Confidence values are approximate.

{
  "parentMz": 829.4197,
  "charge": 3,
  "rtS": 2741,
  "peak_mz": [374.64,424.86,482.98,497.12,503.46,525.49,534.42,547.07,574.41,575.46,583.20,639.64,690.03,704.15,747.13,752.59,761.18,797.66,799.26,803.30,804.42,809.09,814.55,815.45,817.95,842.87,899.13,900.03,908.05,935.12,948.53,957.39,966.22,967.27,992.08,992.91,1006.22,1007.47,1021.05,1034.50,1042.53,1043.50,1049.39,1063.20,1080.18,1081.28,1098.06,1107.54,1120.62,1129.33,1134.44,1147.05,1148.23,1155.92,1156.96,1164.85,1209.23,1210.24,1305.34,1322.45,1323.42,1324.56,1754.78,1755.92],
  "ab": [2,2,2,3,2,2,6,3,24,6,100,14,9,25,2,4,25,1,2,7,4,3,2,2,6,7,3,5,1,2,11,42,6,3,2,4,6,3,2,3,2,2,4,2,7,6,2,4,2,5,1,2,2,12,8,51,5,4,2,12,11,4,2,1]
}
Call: [TMT6plex]-C[Carbamidomethyl]K[TMT6plex]TGSGDIENYNDATQVR
Confidence: 0.99
Modifications: a TMT 6/10/11-plex tag on the N-terminus, carbamidomethylation on C1 and a TMT 6/10/11-plex tag on K2; Molecular formula: C97[13C]8H170N28[15N]2O37S; Precursor mass error: +4.0 ppm; Cleavages seen: 8 of 17; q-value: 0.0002; Observed mass: 2485.237 Da; Stretches of unproven order: C1-K2, T3-G6, N12-D13, A14-R18
Explained peaks: 574.41 = y5; 575.46 = y5+i; 583.20 = b7^2; 639.64 = b8^2; 704.15 = b9^2; 747.13 = b2; 761.18 = b10^2; 803.30 = y7; 804.42 = y7+i; 957.39 = b13^2; 966.22 = y8; 967.27 = y8+i; 1049.39 = b6; 1080.18 = y9; 1081.28 = y9+i; 1209.23 = y10; 1210.24 = y10+i; 1322.45 = y11; 1323.42 = y11+i

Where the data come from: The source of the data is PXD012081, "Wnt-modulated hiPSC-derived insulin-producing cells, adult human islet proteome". The specimen is from Homo sapiens. Sample conditions: run type: fraction series; material: hiPSC-derived pancreatic endocrine cells and adult pancreatic islets (mixed in TMT pool); extract: basic pH reversed-phase peptide fraction. Enzyme used for proteolysis: trypsin. Mass spectrometer: Orbitrap Fusion. Fragmentation method: CID. The fragment scans are low resolution (about ±0.5 m/z).